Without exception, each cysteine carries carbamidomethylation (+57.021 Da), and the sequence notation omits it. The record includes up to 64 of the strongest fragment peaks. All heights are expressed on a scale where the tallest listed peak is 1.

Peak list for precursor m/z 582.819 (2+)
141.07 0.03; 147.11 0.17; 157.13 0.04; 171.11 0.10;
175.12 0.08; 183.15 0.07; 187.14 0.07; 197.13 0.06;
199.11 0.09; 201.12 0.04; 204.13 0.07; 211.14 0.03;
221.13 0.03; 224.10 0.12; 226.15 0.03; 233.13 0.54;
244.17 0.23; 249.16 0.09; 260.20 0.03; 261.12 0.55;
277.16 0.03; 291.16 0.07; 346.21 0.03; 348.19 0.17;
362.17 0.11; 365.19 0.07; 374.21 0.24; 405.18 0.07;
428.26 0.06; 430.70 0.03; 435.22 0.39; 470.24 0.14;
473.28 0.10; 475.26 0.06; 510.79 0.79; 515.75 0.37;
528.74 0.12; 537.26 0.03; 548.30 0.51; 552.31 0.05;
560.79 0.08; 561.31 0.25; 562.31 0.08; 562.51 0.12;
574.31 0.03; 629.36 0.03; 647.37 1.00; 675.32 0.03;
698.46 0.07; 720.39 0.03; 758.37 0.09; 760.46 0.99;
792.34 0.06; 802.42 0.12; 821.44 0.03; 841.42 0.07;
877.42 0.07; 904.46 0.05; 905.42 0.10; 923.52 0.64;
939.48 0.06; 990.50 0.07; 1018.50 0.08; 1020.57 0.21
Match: (+43.01)-TPYIVLSGSGK
How sure: 99%
Runners-up: -
Modified residues: carbamylation on the N-terminus | Chemical formula: C52H85N13O17 | Calculated monoisotopic mass: 1163.6186 Da | Intensity explained: 65% | Protein's organism: Homo sapiens | Precursor neutral mass: 1163.623 Da
Peaks accounted for:
141.07 0.03 "unassigned"; 147.11 0.17 "y1"; 157.13 0.04 "unassigned"; 171.11 0.10 "unassigned";
175.12 0.08 "unassigned"; 183.15 0.07 "unassigned"; 187.14 0.07 "unassigned"; 197.13 0.06 "unassigned";
199.11 0.09 "unassigned"; 201.12 0.04 "LS internal"; 204.13 0.07 "y2"; 211.14 0.03 "unassigned";
221.13 0.03 "unassigned"; 224.10 0.12 "b2-H2O"; 226.15 0.03 "unassigned"; 233.13 0.54 "PY-CO internal";
244.17 0.23 "unassigned"; 249.16 0.09 "YI-CO internal"; 260.20 0.03 "unassigned"; 261.12 0.55 "PY internal";
277.16 0.03 "YI internal"; 291.16 0.07 "y3"; 346.21 0.03 "unassigned"; 348.19 0.17 "y4";
362.17 0.11 "unassigned"; 365.19 0.07 "unassigned"; 374.21 0.24 "PYI internal"; 405.18 0.07 "b3";
428.26 0.06 "unassigned"; 430.70 0.03 "unassigned"; 435.22 0.39 "y5"; 470.24 0.14 "unassigned";
473.28 0.10 "unassigned"; 475.26 0.06 "unassigned"; 510.79 0.79 "y10 2+"; 515.75 0.37 "unassigned";
528.74 0.12 "unassigned"; 537.26 0.03 "unassigned"; 548.30 0.51 "y6"; 552.31 0.05 "unassigned";
560.79 0.08 "unassigned"; 561.31 0.25 "unassigned"; 562.31 0.08 "unassigned"; 562.51 0.12 "unassigned";
574.31 0.03 "unassigned"; 629.36 0.03 "y7-H2O"; 647.37 1.00 "y7"; 675.32 0.03 "unassigned";
698.46 0.07 "unassigned"; 720.39 0.03 "unassigned"; 758.37 0.09 "unassigned"; 760.46 0.99 "y8";
792.34 0.06 "unassigned"; 802.42 0.12 "unassigned"; 821.44 0.03 "unassigned"; 841.42 0.07 "unassigned";
877.42 0.07 "unassigned"; 904.46 0.05 "unassigned"; 905.42 0.10 "unassigned"; 923.52 0.64 "y9";
939.48 0.06 "unassigned"; 990.50 0.07 "unassigned"; 1018.50 0.08 "unassigned"; 1020.57 0.21 "y10"

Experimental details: The material is from Homo sapiens. The sample: strain: NB4; material: cells; medium: RPMI-1640; method: label-free nanoLC-MS/MS, Q Exactive, Top10 HCD. Protease for the digest: trypsin. Fragmentation type: HCD.